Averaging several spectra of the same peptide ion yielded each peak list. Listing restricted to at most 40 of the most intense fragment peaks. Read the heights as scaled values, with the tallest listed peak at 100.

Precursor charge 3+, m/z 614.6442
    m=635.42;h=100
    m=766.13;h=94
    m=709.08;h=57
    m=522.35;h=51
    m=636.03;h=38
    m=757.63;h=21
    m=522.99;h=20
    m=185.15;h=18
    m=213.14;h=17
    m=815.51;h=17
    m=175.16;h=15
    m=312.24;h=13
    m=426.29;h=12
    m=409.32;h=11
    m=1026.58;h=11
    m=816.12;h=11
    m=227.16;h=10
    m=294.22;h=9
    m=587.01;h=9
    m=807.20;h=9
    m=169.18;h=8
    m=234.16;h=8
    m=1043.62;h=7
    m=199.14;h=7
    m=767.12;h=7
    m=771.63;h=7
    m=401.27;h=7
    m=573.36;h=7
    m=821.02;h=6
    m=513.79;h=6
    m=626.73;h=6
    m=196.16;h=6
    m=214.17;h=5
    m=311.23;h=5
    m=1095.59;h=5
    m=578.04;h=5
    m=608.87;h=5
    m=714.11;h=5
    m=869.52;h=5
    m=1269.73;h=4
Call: DPVNFPEPELFRPER
Posterior probability: 0.99
Runners-up: none close
PTMs: none
Matched intensity: 71%
Residues the ladder does not order: D1-P2, P8-R12, P13-E14
Matched peaks:
175.16  y1
185.15  a2
213.14  b2
294.22  b3-H2O
312.24  b3
401.27  y3
409.32  y6^2 or b4-NH3
426.29  b4
522.35  y8^2
573.36  b5
578.04  y9-H2O^2
587.01  y9^2
608.87  p-H2O^3
635.42  y10^2
709.08  y11^2
766.13  y12^2
815.51  y13^2
1026.58  y8-NH3
1043.62  y8
1269.73  y10

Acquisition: organism=Zea mays. For these spectra the fragmentation method was HCD. Fragment tolerance: 0.5 m/z.